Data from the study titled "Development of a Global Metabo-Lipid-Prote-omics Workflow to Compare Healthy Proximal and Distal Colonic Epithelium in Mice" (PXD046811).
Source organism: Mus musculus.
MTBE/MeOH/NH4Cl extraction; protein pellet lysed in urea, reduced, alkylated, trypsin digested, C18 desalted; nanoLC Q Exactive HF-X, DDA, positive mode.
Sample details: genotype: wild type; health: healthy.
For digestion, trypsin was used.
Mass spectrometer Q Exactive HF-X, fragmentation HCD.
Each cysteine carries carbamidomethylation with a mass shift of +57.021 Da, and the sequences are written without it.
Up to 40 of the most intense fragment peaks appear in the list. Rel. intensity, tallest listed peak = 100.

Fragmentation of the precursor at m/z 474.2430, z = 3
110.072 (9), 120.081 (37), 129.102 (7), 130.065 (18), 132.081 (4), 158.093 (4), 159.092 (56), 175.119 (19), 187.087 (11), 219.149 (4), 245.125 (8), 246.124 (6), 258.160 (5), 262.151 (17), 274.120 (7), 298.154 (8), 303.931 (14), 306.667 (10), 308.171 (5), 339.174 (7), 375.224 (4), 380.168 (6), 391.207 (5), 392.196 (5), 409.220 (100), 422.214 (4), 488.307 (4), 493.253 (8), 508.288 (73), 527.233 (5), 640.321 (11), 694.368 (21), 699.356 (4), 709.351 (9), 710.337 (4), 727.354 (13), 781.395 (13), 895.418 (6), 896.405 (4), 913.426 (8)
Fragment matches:
y1+	175.12
y2+	262.15
y3+	409.22
y4+	508.29
y5+	694.37
y6+	781.40
y6++	391.21
b3+	308.17
b4+	422.21
b5+	493.25
b6+	640.32
b7+	727.35
b8+	913.43
y1-NH3+	158.09
y2-NH3+	245.13
y3-NH3+	392.20
y5-NH3++	339.17
b8-H2O+	895.42
b8-NH3+	896.41
a7+	699.36
int SW-CO	246.12
int SW	274.12
int GHNA	380.17
imm H	110.07
imm F	120.08
imm W	159.09
Proposed sequence: LGHNAFSWVFSR
Chance of being right: 99%
Modifications: none; Chemical formula: C67H93N19O16; Monoisotopic mass: 1419.7048 Da; Error: +1.7 ppm; Matched intensity: 81%; Cleavages seen: 9 of 11; Taxon: Mus musculus; Measured neutral mass: 1419.707 Da; Stretches of unproven order: L1-H3